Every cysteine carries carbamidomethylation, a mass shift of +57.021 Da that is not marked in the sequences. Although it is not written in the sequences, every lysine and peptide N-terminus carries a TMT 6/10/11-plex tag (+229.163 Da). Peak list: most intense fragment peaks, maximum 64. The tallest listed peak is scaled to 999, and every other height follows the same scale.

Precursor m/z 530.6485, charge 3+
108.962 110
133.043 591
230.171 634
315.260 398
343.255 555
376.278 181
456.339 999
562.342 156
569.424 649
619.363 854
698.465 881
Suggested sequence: ILLELCGGEK (very high)
Chemical formula: C65[13C]8H126N14[15N]2O20S | Calculated mass: 1588.9264 Da | Cleavages seen: 7 of 9 | Taxon: Danio rerio | Order not shown by the fragments: L5-C6, G8-E9
Annotation: 456.339 [b_2]; 698.465 [b_4]; 619.363 [y_4]; 569.424 [b_3]; 230.171 [whole tag]; 133.043 [immonium C(cam)]; 343.255 [b_1]; 315.260 [a_1]; 376.278 [y_1]; 562.342 [y_3]

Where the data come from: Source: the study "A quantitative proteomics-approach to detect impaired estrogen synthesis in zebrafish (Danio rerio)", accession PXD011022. The sample under study is from Danio rerio. Tissue homogenized in urea/thiourea/CHAPS/TEAB; TCEP reduction, iodoacetamide alkylation, overnight trypsin digestion; TMT-6plex labelling and pooling; nanoLC gradient 5–95% acetonitrile, data-dependent acquisition on Q Exactive. Recorded for this sample: material: testis; time: 21 days exposure. The protease used was trypsin. Data were collected on Q Exactive.